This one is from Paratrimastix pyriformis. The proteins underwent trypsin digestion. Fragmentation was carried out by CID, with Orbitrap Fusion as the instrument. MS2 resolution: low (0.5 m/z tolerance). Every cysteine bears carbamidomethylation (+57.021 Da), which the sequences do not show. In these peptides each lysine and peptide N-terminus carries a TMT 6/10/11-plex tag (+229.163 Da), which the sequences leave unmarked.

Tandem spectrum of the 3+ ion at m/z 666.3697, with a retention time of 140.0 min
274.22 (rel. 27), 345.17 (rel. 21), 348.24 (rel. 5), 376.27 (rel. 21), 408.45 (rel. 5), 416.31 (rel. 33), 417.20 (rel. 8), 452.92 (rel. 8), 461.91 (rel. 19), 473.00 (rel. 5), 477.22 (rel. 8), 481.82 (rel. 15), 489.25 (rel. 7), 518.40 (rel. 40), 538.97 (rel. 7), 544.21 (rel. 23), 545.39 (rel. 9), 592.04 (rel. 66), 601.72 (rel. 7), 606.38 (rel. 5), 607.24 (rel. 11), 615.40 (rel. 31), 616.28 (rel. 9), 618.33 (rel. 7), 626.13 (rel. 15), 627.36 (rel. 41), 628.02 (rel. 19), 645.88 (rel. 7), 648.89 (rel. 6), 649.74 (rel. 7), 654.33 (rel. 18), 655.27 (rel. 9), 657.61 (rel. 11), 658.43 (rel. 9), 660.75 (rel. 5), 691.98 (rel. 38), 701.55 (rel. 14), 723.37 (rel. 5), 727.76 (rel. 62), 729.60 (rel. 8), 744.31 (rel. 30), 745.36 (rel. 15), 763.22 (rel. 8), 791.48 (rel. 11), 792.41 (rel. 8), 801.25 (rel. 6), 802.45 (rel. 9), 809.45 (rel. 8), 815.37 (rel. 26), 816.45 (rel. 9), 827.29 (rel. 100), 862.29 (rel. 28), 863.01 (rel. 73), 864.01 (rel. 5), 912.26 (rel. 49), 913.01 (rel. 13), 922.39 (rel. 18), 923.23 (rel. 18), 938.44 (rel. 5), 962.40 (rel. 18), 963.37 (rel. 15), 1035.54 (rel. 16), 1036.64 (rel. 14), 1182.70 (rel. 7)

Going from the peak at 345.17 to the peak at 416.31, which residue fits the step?
Delta = 71.14; match: alanine (A) (residue mass 71.04).

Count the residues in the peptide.
16 residues in total.

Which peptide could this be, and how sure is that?
LYTDSILFAEAQAAVR, probability 99%

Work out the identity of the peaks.
y2 = 274.22; y3 = 345.17; y8^2 = 408.45; y4 = 416.31; y4 M+1 = 417.20; y9^2 = 481.82; b7^2 = 518.40; y5 = 544.21; y5 M+1 = 545.39; b8^2 = 592.04; b3 = 607.24; y6 = 615.40; y6 M+1 = 616.28; b9-H2O^2 = 618.33; b9^2 = 627.36; b10^2 = 691.98; b11^2 = 727.76; y7 = 744.31; y7 M+1 = 745.36; b12^2 or b5-H2O = 791.48; b5 = 809.45; y8 = 815.37; y8 M+1 = 816.45; b13^2 = 827.29; b14^2 = 862.29; b15^2 = 912.26; b6 = 922.39; y9 = 962.40; b7 = 1035.54; b8 = 1182.70

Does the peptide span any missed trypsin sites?
No site was missed.

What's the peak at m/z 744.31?
At m/z 744.31 the ion is y7, which denotes the last 7 residues (EAQAAVR), charge 1+.